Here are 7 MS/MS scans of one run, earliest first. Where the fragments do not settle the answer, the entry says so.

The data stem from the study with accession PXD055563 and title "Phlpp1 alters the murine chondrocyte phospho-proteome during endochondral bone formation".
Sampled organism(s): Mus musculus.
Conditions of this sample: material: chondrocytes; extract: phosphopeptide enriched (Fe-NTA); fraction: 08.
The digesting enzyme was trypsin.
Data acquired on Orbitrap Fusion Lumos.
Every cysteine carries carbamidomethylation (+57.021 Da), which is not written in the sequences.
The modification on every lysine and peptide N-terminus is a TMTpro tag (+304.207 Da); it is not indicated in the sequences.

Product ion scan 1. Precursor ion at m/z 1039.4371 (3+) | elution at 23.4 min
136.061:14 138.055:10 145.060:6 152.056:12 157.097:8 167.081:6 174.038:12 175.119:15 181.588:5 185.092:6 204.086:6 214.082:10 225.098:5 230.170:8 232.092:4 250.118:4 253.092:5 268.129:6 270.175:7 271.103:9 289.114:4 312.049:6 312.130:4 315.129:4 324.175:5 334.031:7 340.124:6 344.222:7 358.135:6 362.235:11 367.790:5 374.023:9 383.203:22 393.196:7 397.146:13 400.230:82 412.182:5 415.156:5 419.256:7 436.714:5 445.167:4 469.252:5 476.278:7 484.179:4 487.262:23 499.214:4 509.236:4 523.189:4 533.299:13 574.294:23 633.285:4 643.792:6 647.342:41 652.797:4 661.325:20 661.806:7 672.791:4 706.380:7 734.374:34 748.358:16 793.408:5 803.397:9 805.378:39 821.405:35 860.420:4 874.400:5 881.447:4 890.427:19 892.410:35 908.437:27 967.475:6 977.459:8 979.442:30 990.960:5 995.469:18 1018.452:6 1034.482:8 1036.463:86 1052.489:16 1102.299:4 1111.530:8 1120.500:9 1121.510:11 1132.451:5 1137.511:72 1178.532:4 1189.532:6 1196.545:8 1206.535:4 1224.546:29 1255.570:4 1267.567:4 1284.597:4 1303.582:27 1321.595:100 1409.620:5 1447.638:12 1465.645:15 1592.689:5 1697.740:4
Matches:
  GGGGNSSSSGSGS[Phospho]GSGSGSPSTGSSGSSSSPGAR (70%)
  GGGGNSSSSGS[Phospho]GSGSGSGSPSTGSSGSSSSPGAR (10%)
  GGGGNSSSSGSGSGSGSGS[Phospho]PSTGSSGSSSSPGAR (5%)
  GGGGNSSSSGSGSGS[Phospho]GSGSPSTGSSGSSSSPGAR (5%)
These differ only in where the modification sits.
Taxon: Mus musculus
Peak labels, taking the likeliest candidate:
y1 +R: 175.119
y4 +PGA: 400.230
y5 +S: 487.262
y6 +S: 574.294
y7 +S: 661.325
y8 +S: 748.358
y9 +G: 805.378
y10 +S: 892.410
y11 +S: 979.442
y12 +G: 1036.463
y13 +T: 1137.511
y14 +S: 1224.546
y15 +P: 1321.595
y17 +GS: 1465.645
b1 +G: 362.235
b2 +G: 419.256
b3 +G: 476.278
b4 +G: 533.299
b5 +N: 647.342
b6 +S: 734.374
b7 +S: 821.405
b8 +S: 908.437
b9 +S: 995.469
b10 +G: 1052.489
b12 +SG: 1196.545
y4-NH3: 383.203
y5-H2O: 469.252
y10-H2O: 874.400
y12-H2O: 1018.452
y14-H2O: 1206.535
y15-H2O: 1303.582
y17-H2O: 1447.638
y19-NH3: 1592.689
b7-H2O: 803.397
b8-H2O: 890.427
b9-H2O: 977.459
b10-H2O: 1034.482
b11-H2O: 1121.510
b12-H2O: 1178.532
b15-H3PO4: 1409.620
b19-H3PO4: 1697.740
a6: 706.380
a7: 793.408
a9: 967.475
int(SG): 145.060
int(SP-CO): 157.097
int(SP-H2O): 167.081
int(SP): 185.092
int(SSG-H2O): 214.082
int(SSG): 232.092
int(NSS-H2O): 271.103
int(NSS): 289.114

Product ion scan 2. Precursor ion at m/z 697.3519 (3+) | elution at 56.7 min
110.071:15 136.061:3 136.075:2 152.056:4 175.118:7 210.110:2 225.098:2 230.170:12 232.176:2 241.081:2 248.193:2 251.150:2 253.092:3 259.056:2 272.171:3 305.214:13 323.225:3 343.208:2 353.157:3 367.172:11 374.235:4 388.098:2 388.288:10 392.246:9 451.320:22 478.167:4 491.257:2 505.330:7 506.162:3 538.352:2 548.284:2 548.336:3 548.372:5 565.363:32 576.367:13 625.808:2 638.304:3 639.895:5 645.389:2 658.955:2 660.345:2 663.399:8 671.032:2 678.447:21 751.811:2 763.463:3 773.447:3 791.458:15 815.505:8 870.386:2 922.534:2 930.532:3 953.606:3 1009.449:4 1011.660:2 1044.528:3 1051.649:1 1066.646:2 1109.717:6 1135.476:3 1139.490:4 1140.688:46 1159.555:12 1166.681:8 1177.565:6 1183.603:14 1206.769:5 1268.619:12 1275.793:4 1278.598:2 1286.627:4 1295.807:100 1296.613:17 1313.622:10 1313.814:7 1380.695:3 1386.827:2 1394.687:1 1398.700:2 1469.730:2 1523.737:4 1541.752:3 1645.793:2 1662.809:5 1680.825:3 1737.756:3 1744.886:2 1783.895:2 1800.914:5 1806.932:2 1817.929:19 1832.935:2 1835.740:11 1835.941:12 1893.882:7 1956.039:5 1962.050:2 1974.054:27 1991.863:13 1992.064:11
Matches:
  SLASQSS[Phospho]DDHLNK (50%)
  SLASQS[Phospho]SDDHLNK (50%)
These differ only in where the modification sits.
Peak labels, taking the likeliest candidate:
y1 +K: 451.320
y2 +N: 565.363
y3 +L: 678.447
y4 +H: 815.505
y5 +D: 930.532
b1 +S: 392.246
b2 +L: 505.330
b3 +A: 576.367
b4 +S: 663.399
b5 +Q: 791.458
y2-NH3: 548.336
b4-H2O: 645.389
b5-H2O: 773.447
b9-H3PO4: 1177.565
b12-H3PO4: 1541.752
a3: 548.372
a5: 763.463
Imm-H: 110.071
tag ion: 305.214

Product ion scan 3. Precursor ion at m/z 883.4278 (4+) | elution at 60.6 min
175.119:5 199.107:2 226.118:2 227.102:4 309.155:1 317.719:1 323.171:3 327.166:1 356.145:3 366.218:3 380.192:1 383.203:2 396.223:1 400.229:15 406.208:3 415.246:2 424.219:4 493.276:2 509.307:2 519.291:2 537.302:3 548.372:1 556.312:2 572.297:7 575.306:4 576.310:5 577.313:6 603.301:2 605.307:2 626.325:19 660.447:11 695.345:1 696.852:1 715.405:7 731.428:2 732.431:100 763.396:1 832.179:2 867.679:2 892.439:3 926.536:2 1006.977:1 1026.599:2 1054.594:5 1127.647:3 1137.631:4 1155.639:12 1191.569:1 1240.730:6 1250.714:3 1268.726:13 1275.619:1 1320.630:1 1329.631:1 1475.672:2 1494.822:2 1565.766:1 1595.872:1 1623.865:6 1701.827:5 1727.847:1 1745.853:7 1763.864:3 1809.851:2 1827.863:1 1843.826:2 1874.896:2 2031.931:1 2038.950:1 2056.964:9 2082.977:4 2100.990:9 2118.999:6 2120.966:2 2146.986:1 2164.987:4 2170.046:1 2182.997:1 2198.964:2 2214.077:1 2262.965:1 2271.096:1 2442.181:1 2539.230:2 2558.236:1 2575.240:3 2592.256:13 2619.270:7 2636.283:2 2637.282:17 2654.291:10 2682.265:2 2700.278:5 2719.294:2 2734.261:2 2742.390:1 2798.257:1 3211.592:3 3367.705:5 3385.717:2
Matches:
  RVGDPPQTLPEEPM[Oxidation]EVQGAERTS[Phospho]PEPQR (95%)
Precursor mass error: -0.3 ppm | Taxon: Mus musculus
Peak labels:
y1 +R: 175.119
y3 +PQ: 400.229
y5 +PE: 626.325
y19: 2262.965
b4: 732.431
b5(2+) +P: 415.246
b6 +P: 926.536
b7 +Q: 1054.594
b8 +T: 1155.639
b9 +L: 1268.726
b11 +PE: 1494.822
b12 +E: 1623.865
y3-NH3: 383.203
y6-H3PO4: 695.345
y11-H3PO4(2+): 605.307
y14-H3PO4: 1565.766
y16-H3PO4: 1809.851
y16-CH4SO: 1843.826
y19-H3PO4: 2164.987
y19-CH4SO: 2198.964
b4-NH3: 715.405
b7-NH3(2+): 519.291
b8-H2O: 1137.631
b9-H2O: 1250.714
a7: 1026.599
a8: 1127.647
a9: 1240.730
a12: 1595.872
int(PE-CO): 199.107
int(PQ): 226.118
int(PE): 227.102
int(PQT-H2O): 309.155
int(PPQ): 323.171
int(PQT): 327.166
int(PEE): 356.145
int(PPQT): 424.219
int(PPQTL): 537.302

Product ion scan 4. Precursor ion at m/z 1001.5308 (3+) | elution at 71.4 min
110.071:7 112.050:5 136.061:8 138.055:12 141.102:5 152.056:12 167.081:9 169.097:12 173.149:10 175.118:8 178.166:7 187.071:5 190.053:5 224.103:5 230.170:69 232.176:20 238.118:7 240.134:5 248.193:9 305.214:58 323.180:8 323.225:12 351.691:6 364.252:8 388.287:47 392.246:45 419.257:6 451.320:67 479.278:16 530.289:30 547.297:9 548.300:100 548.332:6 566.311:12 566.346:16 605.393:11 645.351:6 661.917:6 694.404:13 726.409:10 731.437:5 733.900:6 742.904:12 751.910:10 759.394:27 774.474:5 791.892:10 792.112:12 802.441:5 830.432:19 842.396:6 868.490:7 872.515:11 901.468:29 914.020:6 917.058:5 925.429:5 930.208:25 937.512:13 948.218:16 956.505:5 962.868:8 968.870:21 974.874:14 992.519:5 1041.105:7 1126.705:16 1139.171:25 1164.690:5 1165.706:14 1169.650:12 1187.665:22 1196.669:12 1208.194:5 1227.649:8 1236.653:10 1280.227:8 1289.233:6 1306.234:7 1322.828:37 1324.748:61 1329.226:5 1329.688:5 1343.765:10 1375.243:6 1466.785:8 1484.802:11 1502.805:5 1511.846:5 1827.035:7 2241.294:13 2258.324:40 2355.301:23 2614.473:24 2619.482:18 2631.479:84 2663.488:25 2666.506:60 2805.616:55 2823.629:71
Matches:
  SSS[Phospho]PVTELTARS[Phospho]PVKQDK (95%)
Precursor mass error: -0.1 ppm | Taxon: Mus musculus
Peak labels:
y1 +K: 451.320
y2 +D: 566.346
y3 +Q: 694.404
y4 +K: 1126.705
y6 +PV: 1322.828
y6(2+): 661.917
b1 +S: 392.246
b2 +S: 479.278
b5 +S[Phospho]PV: 842.396
y2-H2O: 548.332
y8-H3PO4(2+): 774.474
y11-H3PO4(2+): 917.058
b3-H3PO4: 548.300
b4-H3PO4: 645.351
b6-H2O: 925.429
b12-H3PO4(2+): 791.892
b17-H3PO4(2+): 1227.649
a1: 364.252
precursor-H3PO4(3+): 968.870
int(PVKQD): 872.515
tag ion: 305.214

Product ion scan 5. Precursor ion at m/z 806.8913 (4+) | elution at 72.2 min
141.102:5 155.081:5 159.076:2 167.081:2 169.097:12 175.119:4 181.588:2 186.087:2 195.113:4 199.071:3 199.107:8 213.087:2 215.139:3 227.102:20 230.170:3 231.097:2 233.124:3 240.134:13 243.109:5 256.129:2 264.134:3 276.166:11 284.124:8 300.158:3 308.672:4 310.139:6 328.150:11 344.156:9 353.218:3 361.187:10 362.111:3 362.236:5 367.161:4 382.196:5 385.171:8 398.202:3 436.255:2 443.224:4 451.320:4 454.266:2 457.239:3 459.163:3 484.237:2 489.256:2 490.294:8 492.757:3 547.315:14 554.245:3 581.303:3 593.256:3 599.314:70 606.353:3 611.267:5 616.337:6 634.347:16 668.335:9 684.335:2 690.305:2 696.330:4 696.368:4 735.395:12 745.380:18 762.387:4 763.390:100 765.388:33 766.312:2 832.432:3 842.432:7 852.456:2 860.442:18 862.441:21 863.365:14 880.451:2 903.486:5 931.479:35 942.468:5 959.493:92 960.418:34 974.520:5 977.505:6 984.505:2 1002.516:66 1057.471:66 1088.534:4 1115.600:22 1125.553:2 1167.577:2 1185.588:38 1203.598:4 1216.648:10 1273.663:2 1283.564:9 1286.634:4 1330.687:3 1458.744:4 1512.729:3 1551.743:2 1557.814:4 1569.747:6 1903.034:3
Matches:
  GQGSEPAAITGGQVGPETPEPPPS[Phospho]PPETR (99%)
Precursor mass error: +0.1 ppm | Taxon: Mus musculus
Peak labels:
y1 +R: 175.119
y2 +T: 276.166
y5 +PPE: 599.314
y5(2+): 300.158
y6 +S[Phospho]: 766.312
y7 +P: 863.365
y8 +P: 960.418
y9 +P: 1057.471
y11 +PE: 1283.564
b1 +G: 362.236
b2 +Q: 490.294
b3 +G: 547.315
b4 +S: 634.347
b5 +E: 763.390
b6 +P: 860.442
b7 +A: 931.479
b8 +A: 1002.516
b9 +I: 1115.600
b10 +T: 1216.648
b11 +G: 1273.663
b12 +G: 1330.687
b13 +Q: 1458.744
b14 +V: 1557.814
y5-H2O: 581.303
y6-H3PO4: 668.335
y7-H3PO4: 765.388
y8-H3PO4: 862.441
y9-H3PO4: 959.493
y10-H3PO4: 1088.534
y11-H3PO4: 1185.588
y12-H3PO4: 1286.634
y14-H3PO4: 1512.729
y15-H3PO4: 1569.747
b4-H2O: 616.337
b5-H2O: 745.380
b6-H2O: 842.432
b8-H2O: 984.505
a4: 606.353
a5: 735.395
a7: 903.486
a8: 974.520
int(PA-CO): 141.102
int(GP): 155.081
int(TG): 159.076
int(PA): 169.097
int(QG): 186.087
int(PP): 195.113
int(TP): 199.107
int(ET-H2O): 213.087
int(IT): 215.139
int(EP): 227.102
int(ET): 231.097
int(PAA): 240.134
int(GGQ): 243.109
int(GPE): 284.124
int(PET-H2O): 310.139
int(PET): 328.150
int(TGGQ): 344.156
int(PAAI): 353.218
int(PPS[Phospho]): 362.111
int(SEPA): 385.171
int(PAAIT): 454.266
int(PPPS[Phospho]): 459.163
int(PETPE): 554.245

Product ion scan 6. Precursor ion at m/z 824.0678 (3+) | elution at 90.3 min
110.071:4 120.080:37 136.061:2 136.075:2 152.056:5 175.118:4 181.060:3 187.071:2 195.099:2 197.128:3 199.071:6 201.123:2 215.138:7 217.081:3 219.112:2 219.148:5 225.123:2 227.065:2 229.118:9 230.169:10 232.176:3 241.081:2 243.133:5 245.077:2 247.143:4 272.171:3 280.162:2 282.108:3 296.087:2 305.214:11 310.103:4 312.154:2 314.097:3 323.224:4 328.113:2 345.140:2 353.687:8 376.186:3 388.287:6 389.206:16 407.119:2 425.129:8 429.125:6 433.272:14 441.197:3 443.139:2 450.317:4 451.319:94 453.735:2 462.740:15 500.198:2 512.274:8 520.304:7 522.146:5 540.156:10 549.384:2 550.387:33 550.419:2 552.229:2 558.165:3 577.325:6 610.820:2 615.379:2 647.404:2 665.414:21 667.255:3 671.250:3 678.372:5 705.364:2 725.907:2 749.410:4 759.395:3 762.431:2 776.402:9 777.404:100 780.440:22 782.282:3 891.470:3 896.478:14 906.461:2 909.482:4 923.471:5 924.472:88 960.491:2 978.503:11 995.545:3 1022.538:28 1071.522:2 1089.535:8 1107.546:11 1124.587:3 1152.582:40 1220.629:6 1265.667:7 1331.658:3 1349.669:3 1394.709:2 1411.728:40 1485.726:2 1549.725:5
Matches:
  QSGEAFVELES[Phospho]EDDVK (99%)
Precursor mass error: +0.3 ppm | Taxon: Mus musculus
Peak labels:
y1 +K: 451.319
y2 +V: 550.387
y3 +D: 665.414
y4 +D: 780.440
y5 +E: 909.482
b1 +Q: 433.272
b2 +S: 520.304
b3 +G: 577.325
b5 +EA: 777.404
b6 +F: 924.472
b8 +VE: 1152.582
b9 +L: 1265.667
b10 +E: 1394.709
y3-H2O: 647.404
y4-H2O: 762.431
y5-H2O: 891.470
y6-H3PO4: 978.503
y7-H3PO4: 1107.546
y8-H3PO4: 1220.629
y8-H3PO4(2+): 610.820
y9-H3PO4: 1349.669
b5-H2O: 759.395
b6-H2O: 906.461
a5: 749.410
a6: 896.478
a8: 1124.587
int(GE): 187.071
int(VE-CO): 201.123
int(EL-CO): 215.138
int(ED-CO): 217.081
int(AF): 219.112
int(FV-CO): 219.148
int(EL-H2O): 225.123
int(ED-H2O): 227.065
int(VE): 229.118
int(EL): 243.133
int(ED): 245.077
int(FV): 247.143
int(SGEA): 345.140
int(FVE): 376.186
Imm-F: 120.080
tag ion: 305.214

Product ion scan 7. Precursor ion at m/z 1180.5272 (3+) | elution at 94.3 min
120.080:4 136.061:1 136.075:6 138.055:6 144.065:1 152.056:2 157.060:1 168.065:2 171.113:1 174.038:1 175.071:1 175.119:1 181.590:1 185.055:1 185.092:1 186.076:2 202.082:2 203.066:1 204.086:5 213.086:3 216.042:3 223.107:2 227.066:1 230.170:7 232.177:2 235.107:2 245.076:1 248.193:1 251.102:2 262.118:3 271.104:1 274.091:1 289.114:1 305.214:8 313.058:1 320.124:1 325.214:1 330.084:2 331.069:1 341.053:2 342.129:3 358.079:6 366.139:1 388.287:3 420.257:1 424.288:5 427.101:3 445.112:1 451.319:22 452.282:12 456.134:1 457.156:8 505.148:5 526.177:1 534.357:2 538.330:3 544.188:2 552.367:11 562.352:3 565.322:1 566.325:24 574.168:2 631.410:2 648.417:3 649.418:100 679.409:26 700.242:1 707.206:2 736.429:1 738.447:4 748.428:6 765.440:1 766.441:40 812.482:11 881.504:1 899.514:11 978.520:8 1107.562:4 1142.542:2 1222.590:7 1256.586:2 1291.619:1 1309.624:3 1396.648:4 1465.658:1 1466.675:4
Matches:
  FNISPDEDSSSYSSNSDFNY[Phospho]SYPTK (90%)
Precursor mass error: +0.3 ppm | Taxon: Mus musculus
Peak labels:
y1 +K: 451.319
y2 +T: 552.367
y3 +P: 649.418
y3(2+): 325.214
y4 +Y: 812.482
y5 +S: 899.514
y6 +Y[Phospho]: 1142.542
y7 +N: 1256.586
b1 +F: 452.282
b2 +N: 566.325
b3 +I: 679.409
b4 +S: 766.441
b6 +PD: 978.520
b7 +E: 1107.562
b8 +D: 1222.590
b9 +S: 1309.624
b10 +S: 1396.648
y2-H2O: 534.357
y3-H2O: 631.410
y5-H2O: 881.504
b4-H2O: 748.428
b9-H2O: 1291.619
a1: 424.288
a2: 538.330
a4: 738.447
int(SS-H2O): 157.060
int(SS): 175.071
int(DS-H2O): 185.055
int(SP): 185.092
int(SN): 202.082
int(DS): 203.066
int(PD): 213.086
int(SY-CO): 223.107
int(DE-H2O): 227.066
int(DE): 245.076
int(SY): 251.102
int(FN): 262.118
int(SSN-H2O): 271.104
int(SSN): 289.114
int(Y[Phospho]S-H2O): 313.058
int(NY[Phospho]-CO): 330.084
int(Y[Phospho]S): 331.069
int(PDE): 342.129
int(NY[Phospho]): 358.079
int(NY[Phospho]S-H2O): 427.101
int(NY[Phospho]S): 445.112
int(PDED): 457.156
int(FNY[Phospho]): 505.148
int(PDEDS): 544.188
Imm-F: 120.080
Imm-Y: 136.075
Imm-Y(ph): 216.042
tag ion: 305.214